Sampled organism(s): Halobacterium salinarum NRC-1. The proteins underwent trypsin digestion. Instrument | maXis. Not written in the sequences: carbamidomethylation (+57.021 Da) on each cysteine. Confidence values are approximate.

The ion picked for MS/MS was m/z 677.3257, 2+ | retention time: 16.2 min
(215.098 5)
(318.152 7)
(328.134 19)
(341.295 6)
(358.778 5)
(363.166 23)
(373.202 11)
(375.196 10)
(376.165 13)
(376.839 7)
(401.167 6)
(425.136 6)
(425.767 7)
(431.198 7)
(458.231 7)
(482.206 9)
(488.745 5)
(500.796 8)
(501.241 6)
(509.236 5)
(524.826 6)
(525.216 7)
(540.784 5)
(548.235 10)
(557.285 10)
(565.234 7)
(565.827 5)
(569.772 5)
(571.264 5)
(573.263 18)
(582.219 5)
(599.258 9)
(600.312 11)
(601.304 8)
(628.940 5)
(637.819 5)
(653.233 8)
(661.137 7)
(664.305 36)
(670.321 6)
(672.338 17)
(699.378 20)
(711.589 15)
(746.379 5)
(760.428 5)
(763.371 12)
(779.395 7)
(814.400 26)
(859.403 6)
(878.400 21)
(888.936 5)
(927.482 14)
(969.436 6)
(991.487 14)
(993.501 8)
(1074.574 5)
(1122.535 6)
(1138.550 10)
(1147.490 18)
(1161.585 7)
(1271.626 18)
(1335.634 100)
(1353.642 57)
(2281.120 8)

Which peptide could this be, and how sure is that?
QSFLDVVM(ox)NER (0.99)

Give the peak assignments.
1353.64 is precursor | 664.31 is y5 | 814.40 is y7-CH4SO | 363.17 is b3 | 878.40 is y7 | 699.38 is y6-CH4SO | 573.26 is b5-H2O | 672.34 is b6-H2O | 927.48 is y8-CH4SO | 991.49 is y8 | 763.37 is y6 | 1138.55 is y9 | 458.23 is b4-H2O | 565.23 is y4 | 431.20 is y7-NH3++ | 1161.59 is y10-CH4SO | 501.24 is y4-CH4SO | 569.77 is y9++

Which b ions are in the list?
b3.

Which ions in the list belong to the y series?
y4, y5, y6, y7, y8 and y9.

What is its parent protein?
Proteinase IV homolog (edp, Q9HRN3), residues 182 to 192.